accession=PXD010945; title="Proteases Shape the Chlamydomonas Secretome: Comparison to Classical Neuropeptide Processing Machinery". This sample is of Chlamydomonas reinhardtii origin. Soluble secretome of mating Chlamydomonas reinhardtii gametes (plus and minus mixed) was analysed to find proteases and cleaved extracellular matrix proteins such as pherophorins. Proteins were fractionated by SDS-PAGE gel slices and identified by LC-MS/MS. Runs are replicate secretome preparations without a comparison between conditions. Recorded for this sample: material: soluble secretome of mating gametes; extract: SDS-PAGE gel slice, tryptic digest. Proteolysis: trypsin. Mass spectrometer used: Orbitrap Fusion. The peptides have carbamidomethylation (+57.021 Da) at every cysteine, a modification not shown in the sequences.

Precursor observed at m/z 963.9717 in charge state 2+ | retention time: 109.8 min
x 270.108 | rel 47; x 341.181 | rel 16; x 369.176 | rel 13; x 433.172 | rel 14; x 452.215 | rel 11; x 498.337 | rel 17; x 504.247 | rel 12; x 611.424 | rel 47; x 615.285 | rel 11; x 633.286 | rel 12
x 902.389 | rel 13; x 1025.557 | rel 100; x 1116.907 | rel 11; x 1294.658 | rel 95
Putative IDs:
1) YPGDVTPGDPSDDIPLLR: 90%
Modified residues: none; Precursor error: -4.3 ppm; Intensity explained: 88%; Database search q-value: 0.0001; Protein's organism: Chlamydomonas reinhardtii; Neutral mass: 1925.929 Da; Order not shown by the fragments: Y1-D4, V5-T6, P7-D9, P10-D13, P15-R18
Interpreted peaks: 498.337 y4, 611.424 y5, 1025.557 y9, 1294.658 y12, 433.172 b4, 633.286 b6, 902.389 b9, 615.285 b6-H2O, 270.108 int. PGD, 369.176 int. PGDV